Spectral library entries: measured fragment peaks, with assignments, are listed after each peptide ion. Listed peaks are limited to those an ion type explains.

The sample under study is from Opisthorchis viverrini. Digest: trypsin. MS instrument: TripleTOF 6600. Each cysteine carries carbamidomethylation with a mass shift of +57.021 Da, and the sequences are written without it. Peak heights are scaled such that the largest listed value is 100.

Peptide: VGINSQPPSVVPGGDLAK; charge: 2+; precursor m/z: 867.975
mz[1136.649]=100.0 = y12
mz[657.362]=55.8 = y7
mz[599.318]=19.3 = b6
mz[480.282]=17.1 = internal PPSVV
mz[756.428]=13.7 = y8
mz[568.813]=11.6 = y12^2
mz[859.464]=10.5 = parent-NH3^2
mz[581.297]=9.5 = b6-H2O
mz[1039.569]=9.5 = y11
mz[1078.595]=9.5 = b11
mz[571.321]=8.4 = a6
mz[384.226]=8.3 = b4
mz[453.257]=7.7 = b5-H2O
mz[1351.700]=6.6 = y14
mz[1247.674]=6.3 = y13-NH3
mz[678.352]=5.3 = b7-H2O
mz[855.500]=4.2 = y9
mz[202.081]=4.2 = internal NS
mz[471.261]=4.2 = b5
mz[942.516]=3.2 = y10
mz[1060.575]=3.2 = b11-H2O
mz[560.312]=3.2 = y6
mz[809.424]=3.2 = y17-H2O^2
mz[1333.716]=2.1 = y14-H2O
mz[1465.755]=2.1 = y15
Confidence in the match: 0.99